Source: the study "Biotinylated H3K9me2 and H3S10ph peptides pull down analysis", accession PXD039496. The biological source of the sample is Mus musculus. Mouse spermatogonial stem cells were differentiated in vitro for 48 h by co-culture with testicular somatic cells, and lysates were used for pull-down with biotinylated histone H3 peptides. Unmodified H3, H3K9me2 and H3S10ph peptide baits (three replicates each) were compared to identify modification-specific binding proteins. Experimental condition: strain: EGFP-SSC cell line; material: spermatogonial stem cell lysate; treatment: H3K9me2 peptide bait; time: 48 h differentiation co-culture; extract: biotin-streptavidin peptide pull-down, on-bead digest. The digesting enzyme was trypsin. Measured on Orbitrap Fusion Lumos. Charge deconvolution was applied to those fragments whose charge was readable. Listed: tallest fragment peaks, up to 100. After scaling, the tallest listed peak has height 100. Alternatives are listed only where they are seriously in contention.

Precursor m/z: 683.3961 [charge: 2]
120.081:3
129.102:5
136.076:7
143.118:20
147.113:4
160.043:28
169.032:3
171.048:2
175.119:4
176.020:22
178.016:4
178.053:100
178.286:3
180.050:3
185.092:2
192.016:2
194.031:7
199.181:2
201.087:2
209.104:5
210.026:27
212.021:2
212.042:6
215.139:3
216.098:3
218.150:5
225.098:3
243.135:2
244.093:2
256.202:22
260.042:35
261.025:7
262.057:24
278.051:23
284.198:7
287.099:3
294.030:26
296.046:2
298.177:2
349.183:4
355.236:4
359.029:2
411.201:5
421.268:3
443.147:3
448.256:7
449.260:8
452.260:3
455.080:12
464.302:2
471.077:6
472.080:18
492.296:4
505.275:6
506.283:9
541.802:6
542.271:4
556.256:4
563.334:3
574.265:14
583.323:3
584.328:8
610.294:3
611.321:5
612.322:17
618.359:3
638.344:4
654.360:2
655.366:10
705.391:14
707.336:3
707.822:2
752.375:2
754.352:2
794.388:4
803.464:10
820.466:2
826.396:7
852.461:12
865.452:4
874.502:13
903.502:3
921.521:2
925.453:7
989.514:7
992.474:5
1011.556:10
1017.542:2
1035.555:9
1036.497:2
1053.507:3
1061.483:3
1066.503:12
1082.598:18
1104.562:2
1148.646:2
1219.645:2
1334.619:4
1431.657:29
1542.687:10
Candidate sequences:
1. [Carbamidomethyl]-LIAHAGSLTNLAK 65%
Precursor neutral mass: 1364.778 Da
Annotated peaks:
256.20 a2+
143.12 a1+
1082.60 y11+
874.50 y9+
803.46 y8+
1011.56 y10+
506.28 y10++
1035.56 b10+
284.20 b2+
541.80 y11++
218.15 y2+
129.10 y1-H2O+
147.11 y1+
492.30 b4+
355.24 b3+
903.50 b9-H2O+
563.33 b5+
452.26 b9-H2O++
1148.65 b11+
464.30 a4+
921.52 b9+
1017.54 b10-H2O+
820.47 b8+